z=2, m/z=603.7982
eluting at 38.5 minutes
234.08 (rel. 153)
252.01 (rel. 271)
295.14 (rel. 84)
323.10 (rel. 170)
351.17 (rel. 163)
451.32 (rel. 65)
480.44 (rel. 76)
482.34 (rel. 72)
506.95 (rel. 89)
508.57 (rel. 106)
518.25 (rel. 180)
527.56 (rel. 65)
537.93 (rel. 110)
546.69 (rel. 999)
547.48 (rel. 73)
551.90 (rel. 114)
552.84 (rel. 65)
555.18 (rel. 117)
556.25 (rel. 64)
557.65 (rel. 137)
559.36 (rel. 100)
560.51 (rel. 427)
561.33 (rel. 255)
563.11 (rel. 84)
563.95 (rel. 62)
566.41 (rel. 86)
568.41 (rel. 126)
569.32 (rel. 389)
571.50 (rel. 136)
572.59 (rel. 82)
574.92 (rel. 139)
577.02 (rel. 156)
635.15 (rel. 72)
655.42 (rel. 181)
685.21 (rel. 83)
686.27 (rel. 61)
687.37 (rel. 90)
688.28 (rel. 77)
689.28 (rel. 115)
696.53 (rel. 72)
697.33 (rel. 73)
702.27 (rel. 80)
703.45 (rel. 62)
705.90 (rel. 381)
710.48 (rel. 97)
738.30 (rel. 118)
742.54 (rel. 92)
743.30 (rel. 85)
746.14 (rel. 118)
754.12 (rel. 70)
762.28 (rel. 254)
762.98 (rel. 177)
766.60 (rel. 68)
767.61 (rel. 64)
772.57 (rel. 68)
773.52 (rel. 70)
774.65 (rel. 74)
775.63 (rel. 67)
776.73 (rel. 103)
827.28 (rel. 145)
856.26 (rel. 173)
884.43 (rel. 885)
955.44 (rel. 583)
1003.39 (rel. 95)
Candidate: unidentified

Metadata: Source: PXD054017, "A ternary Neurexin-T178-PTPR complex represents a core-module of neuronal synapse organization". The study's record names Mus musculus and Rattus norvegicus. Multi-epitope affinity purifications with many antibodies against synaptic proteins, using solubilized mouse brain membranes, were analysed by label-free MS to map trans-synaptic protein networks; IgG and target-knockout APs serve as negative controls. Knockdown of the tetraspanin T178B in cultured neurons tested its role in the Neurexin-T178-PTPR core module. Sample details: material: brain membrane fraction; treatment: affinity purification with anti-NRX3; method: Orbitrap Elite, CID top10. Digestion of the proteins employed trypsin. Expect fragment mass errors of up to 0.5 m/z.